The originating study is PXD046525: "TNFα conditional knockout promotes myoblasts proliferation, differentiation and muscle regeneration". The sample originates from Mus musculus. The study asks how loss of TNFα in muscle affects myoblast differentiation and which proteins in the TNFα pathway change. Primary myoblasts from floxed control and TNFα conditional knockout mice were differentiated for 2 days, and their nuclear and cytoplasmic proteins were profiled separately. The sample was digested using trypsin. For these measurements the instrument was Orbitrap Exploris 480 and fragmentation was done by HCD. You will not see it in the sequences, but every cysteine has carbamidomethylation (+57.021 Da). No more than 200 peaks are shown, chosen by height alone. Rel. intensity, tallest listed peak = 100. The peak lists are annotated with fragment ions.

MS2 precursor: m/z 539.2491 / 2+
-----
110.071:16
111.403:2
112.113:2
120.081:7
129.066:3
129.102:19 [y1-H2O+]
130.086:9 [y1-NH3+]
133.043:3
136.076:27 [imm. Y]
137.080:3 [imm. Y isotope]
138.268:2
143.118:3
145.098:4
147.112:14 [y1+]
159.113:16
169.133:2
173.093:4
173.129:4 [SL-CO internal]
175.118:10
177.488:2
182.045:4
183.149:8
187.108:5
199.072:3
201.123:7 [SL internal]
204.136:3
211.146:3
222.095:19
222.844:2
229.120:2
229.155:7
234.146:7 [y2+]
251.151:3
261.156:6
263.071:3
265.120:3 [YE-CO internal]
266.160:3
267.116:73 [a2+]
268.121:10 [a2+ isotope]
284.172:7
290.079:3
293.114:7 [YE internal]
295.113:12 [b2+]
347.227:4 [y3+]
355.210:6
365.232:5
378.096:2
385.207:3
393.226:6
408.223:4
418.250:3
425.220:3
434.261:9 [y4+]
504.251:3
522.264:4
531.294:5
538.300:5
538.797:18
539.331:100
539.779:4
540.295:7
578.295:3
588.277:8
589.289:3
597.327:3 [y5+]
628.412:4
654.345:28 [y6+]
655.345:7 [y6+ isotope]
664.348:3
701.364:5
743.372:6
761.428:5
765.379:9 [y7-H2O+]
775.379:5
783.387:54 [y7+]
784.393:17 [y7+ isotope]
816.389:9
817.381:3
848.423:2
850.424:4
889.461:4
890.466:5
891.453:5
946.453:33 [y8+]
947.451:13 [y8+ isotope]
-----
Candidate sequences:
1. MYEGYSLSK 99%
Precursor error: -1.1 ppm | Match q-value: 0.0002 | Termini: one end was not made by the enzyme